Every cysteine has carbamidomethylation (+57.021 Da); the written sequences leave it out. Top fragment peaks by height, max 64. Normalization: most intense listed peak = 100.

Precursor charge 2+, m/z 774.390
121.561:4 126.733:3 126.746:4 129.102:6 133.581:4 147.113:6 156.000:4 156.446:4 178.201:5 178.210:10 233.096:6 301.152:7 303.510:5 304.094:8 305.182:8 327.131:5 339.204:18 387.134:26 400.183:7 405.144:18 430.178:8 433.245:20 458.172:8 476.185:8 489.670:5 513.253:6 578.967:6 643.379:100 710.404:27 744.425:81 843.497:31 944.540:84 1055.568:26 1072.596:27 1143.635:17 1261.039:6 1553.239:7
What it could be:
1. DGMTAQTVTPIQSAK - confident, 99%
PTMs: none
Monoisotopic mass: 1546.7661 Da
Matched intensity: 81%
Cleavages seen: 10 of 14
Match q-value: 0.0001
Protein's organism: Trichoplusia ni
Precursor neutral mass: 1546.765 Da
Residues the ladder does not order: D1-M3, P10-I11, S13-A14
Labelled peaks: 129.102 (y1-H2O) | 147.113 (y1) | 233.096 (internal-MT) | 301.152 (internal-TAQ) | 304.094 (b3) | 305.182 (y3) | 339.204 (internal-PIQ) | 387.134 (b4-H2O) | 405.144 (b4) | 433.245 (y4) | 458.172 (b5-H2O) | 476.185 (b5) | 643.379 (y6) | 744.425 (y7) | 843.497 (y8) | 944.540 (y9) | 1055.568 (y10-NH3) | 1072.596 (y10) | 1143.635 (y11)

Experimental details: Species in the dataset: Spodoptera frugiperda and Trichoplusia ni. Sample conditions: strain: High Five; material: cells; extract: tryptic peptides, high pH reversed-phase prefractionated; method: MaxQuant Andromeda peak list, HCD FTMS. The peptides come from proteins digested with trypsin. The peak lists were processed by MaxQuant, which moves fragments of known charge to their 1+ m/z.